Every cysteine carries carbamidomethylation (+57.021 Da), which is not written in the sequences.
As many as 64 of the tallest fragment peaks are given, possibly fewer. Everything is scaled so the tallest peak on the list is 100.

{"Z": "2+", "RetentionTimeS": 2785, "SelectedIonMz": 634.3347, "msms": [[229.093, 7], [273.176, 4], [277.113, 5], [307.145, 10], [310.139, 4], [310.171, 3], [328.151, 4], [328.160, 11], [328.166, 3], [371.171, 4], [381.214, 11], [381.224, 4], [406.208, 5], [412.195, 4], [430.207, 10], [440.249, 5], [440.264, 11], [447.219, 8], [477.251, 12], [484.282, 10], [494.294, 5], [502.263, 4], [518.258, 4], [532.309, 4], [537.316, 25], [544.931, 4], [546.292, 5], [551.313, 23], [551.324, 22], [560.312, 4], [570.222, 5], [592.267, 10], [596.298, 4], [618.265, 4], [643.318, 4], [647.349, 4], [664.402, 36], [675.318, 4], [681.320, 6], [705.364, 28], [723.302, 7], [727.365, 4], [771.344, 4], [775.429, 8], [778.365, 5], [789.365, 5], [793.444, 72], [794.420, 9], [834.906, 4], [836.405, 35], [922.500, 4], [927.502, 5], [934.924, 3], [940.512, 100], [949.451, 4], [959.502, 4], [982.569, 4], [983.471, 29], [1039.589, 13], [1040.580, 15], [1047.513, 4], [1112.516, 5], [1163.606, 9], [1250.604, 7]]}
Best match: NNVFQ(deam)IGLAYK
Match confidence: confident
Modifications: deamidation on Q5
Formula: C59H90N14O17
Precursor mass error: -4.7 ppm
Backbone bonds with an ion: 8 of 10
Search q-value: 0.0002
Observed mass: 1266.655 Da
Stretches of unproven order: Y10-K11
Peak assignments:
- y2 +YK, 310.171
- y3 +A, 381.214
- y4 +L, 494.294
- y5 +G, 551.324
- y6 +I, 664.402
- y7 +Q(deam), 793.444
- y8 +F, 940.512
- y9 +V, 1039.589
- b2 +NN, 229.093
- b3 +V, 328.160

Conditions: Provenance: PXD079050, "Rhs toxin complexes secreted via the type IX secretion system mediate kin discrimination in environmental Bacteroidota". The sample analysed here came from Chryseobacterium nematophagum. Sample details: material: culture supernatant (secreted proteins); genotype: wild type; time: overnight culture; extract: TCA precipitation. The digest was prepared with trypsin. Acquisition was done on timsTOF HT.